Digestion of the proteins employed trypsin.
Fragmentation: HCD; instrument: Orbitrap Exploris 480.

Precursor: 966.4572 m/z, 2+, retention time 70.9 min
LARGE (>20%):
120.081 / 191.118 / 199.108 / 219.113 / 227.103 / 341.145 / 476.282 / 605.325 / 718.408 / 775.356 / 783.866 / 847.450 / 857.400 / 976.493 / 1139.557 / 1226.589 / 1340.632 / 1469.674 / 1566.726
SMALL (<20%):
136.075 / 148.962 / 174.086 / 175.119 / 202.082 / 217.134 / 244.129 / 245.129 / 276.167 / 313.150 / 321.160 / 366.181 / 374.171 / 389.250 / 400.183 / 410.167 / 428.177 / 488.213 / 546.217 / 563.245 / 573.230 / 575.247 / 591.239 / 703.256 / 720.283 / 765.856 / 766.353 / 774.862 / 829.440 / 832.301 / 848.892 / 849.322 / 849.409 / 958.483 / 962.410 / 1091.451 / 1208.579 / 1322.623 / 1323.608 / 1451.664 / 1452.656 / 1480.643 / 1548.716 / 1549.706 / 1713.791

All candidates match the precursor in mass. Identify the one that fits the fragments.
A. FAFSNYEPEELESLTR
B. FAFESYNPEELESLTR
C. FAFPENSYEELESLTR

The answer is C. Matches (b and y ions) = 14 for A, 14 for B and 18 for C.

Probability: 0.99
Ion assignments:
F immonium: 120.081
Y immonium: 136.075
internal-NS-CO: 174.086
y1: 175.119
a2: 191.118
internal-PE-CO: 199.108
internal-NS: 202.082
internal-FP-CO: 217.134
b2: 219.113
internal-PE: 227.103
internal-FP: 245.129
y2: 276.167
internal-PEN: 341.145
b3: 366.181
internal-FPE: 374.171
y3: 389.250
internal-PENS: 428.177
y4: 476.282
internal-FPEN: 488.213
internal-PENSY: 591.239
y5: 605.325
y6: 718.408
internal-PENSYE: 720.283
y13-H2O++: 774.862
y13-H2O++ isotope: 775.356
y13++: 783.866
y7-H2O: 829.440
y7: 847.450
y14-NH3++: 848.892
y14++: 857.400
y8-H2O: 958.483
y8: 976.493
y9: 1139.557
y10-H2O: 1208.579
y10: 1226.589
y11-H2O: 1322.623
y11-NH3: 1323.608
y11: 1340.632
y12-H2O: 1451.664
y12-NH3: 1452.656
y12: 1469.674
y13-H2O: 1548.716
y13-NH3: 1549.706
y13: 1566.726
y14: 1713.791